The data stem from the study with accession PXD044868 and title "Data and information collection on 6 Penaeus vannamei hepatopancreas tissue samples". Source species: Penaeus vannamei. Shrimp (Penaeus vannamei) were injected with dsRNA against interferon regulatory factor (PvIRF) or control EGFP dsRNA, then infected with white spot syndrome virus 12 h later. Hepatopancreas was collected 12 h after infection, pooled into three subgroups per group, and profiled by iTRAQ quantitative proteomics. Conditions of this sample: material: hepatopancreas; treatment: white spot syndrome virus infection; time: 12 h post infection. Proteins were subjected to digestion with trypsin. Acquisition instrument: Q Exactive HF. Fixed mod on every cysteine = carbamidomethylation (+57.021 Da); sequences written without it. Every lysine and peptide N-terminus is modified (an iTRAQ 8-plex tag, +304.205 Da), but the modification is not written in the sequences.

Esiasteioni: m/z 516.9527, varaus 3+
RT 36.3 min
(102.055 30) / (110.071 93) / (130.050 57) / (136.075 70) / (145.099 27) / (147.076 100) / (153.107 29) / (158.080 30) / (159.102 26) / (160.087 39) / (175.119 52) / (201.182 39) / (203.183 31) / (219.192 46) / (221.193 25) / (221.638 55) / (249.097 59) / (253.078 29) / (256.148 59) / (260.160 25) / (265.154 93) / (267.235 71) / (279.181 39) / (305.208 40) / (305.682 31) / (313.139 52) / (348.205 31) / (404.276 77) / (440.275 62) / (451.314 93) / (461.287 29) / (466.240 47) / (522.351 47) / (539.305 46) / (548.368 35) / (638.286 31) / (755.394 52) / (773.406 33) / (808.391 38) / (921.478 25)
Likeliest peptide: HSVLGLGDGSFR (99%)
Modifications: only the fixed ones
Molecular formula: C61[13C]7H109N20[15N]O20
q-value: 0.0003
Protein: Uncharacterized protein (C7M84_009836, A0A423T5Q4)
Residues: 120-131
Taxon: Penaeus vannamei
Neutral mass: 1547.836 Da
Order not fixed by the main ion series: G5-L6, G7-D8, G9-F11
Explained peaks: 110.071: immonium H | 175.119: y1 | 221.638: b1 2+ | 256.148: b2-H2O 2+ | 265.154: b2 2+ | 305.682: b3-H2O 2+ | 466.240: y4 | 638.286: y6 | 808.391: y8 | 921.478: y9